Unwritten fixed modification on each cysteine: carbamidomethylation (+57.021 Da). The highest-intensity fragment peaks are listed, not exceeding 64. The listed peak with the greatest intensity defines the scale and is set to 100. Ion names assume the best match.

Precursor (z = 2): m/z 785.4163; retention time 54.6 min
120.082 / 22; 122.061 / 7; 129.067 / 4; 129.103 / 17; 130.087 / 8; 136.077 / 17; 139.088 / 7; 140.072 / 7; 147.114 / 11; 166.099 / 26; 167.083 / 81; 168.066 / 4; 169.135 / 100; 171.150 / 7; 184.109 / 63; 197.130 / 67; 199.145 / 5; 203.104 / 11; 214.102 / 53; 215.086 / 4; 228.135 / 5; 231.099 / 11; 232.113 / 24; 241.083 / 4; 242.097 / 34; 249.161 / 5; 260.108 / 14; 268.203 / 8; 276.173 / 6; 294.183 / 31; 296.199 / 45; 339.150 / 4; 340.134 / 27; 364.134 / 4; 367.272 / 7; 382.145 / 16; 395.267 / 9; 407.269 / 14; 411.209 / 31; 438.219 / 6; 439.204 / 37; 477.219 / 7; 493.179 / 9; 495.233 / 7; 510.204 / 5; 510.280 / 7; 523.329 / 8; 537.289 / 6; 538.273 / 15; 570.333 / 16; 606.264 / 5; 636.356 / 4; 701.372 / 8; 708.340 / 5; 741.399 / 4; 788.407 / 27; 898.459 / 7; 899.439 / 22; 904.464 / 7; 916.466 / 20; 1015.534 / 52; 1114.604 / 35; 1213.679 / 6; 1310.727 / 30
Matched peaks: y1 = 147.114, y2 = 294.183, y3 = 407.269, y4 = 570.333, y5 = 701.372, y6 = 788.407, y7 = 916.466, y8 = 1015.534, y9 = 1114.604, y10 = 1213.679, y11 = 1310.727, b2 = 260.108, y1-H2O = 129.103, y1-NH3 = 130.087, y2-H2O = 276.173, y7-H2O = 898.459, y7-NH3 = 899.439, b2-H2O = 242.097, b3-H2O = 339.150, b3-NH3 = 340.134, b4-H2O = 438.219, b4-NH3 = 439.204, b5-H2O = 537.289, b5-NH3 = 538.273, b6-H2O = 636.356, a2 = 232.113, PV-CO internal = 169.135, VV-CO internal = 171.150, PV internal = 197.130, VV internal = 199.145, VQ internal = 228.135, PVV internal = 296.199, SMY-H2O internal = 364.134, SMY internal = 382.145, PVVV internal = 395.267, SMYI internal = 495.233, QSMY internal = 510.204, PVVVQ internal = 523.329, imm. F = 120.082, imm. Y = 136.077
Candidate: QMPVVVQSMYIFK
ID confidence: 99%
PTMs: none | Mass error: +5.4 ppm | Share of listed intensity explained: 68% | Cleavages seen: 11 of 12 | Protein match: Phytanoyl-CoA dioxygenase domain-containing protein 1 (PHYHD1, Q5SRE7) | Location: 133-145 | Taxon: Homo sapiens | Order taken from the database: Q1-M2

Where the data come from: Organism(s): Homo sapiens. MS/MS fragmentation: HCD.